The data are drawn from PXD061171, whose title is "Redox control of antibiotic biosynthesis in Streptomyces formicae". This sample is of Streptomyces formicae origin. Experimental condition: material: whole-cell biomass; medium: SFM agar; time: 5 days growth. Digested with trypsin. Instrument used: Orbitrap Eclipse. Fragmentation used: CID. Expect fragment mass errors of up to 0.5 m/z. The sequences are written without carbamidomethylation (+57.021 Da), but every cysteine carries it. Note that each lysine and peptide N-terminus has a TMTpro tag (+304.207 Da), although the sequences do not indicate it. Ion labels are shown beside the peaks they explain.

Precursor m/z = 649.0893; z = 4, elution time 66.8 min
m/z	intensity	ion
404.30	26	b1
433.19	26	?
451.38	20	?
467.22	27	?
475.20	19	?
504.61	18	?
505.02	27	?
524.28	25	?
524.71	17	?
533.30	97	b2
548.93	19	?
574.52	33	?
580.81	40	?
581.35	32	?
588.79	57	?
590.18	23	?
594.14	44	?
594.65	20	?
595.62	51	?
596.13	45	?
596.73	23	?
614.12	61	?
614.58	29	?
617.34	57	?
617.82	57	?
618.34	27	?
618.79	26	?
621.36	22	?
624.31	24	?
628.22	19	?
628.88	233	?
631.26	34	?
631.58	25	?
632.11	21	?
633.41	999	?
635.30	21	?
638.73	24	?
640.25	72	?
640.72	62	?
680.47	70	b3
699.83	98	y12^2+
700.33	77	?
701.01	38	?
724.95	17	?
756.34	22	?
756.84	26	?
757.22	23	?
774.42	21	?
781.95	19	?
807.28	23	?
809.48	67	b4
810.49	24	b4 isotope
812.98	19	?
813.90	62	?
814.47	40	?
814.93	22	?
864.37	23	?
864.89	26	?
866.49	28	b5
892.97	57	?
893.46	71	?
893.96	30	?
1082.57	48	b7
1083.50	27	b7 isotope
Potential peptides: {"VEFEGTDITHLNTSGM[Oxidation]RPLR": "99%"}
Molecular formula: C105[13C]7H182N30[15N]2O36S
Monoisotopic mass: 2592.3291 Da
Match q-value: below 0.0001
Source protein: Oligopeptide transport ATP-binding protein OppF (KY5_5633, A0A291QG36)
Residues: 91-110
Species: Streptomyces formicae
Measured neutral mass: 2592.328 Da